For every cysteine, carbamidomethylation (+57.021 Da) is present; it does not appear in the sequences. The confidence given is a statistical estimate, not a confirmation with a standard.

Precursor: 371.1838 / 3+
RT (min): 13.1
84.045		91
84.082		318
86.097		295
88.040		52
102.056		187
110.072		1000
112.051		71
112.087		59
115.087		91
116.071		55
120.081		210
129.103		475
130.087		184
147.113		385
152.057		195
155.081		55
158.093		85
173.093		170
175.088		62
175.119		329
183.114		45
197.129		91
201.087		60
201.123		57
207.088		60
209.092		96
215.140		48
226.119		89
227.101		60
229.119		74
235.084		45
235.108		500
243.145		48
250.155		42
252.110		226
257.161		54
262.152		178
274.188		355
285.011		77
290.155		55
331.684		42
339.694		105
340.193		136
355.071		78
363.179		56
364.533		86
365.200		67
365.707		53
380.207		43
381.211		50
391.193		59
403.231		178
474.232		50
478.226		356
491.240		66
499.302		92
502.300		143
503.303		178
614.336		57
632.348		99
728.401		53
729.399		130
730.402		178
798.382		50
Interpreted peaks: {"y1": 147.113, "y7": 798.382, "b2": 201.087, "y1-H2O": 129.103, "y1-NH3": 130.087, "y2-H2O": 257.161, "a2": 173.093, "imm E-H2O": 84.045, "imm K-NH3": 84.082, "imm L/I": 86.097, "imm D": 88.040, "imm E": 102.056, "imm H": 110.072}
Putative peptide: AELDAEHAQK
Est. probability: 0.90
Theoretical neutral mass: 1110.5306 Da | Intensity explained: 37% | Cleavages seen: 3 of 9 | Protein's organism: Homo sapiens | Neutral mass: 1110.530 Da | Residues whose order the peaks leave open: A1-E2, D4-Q9

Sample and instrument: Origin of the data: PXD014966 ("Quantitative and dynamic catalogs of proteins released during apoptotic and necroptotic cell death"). This one is from Homo sapiens. Experimental condition: treatment: vehicle (DMSO); time: 7 h; method: label-free. Protease for the digest: trypsin. The peptide ions were fragmented by HCD.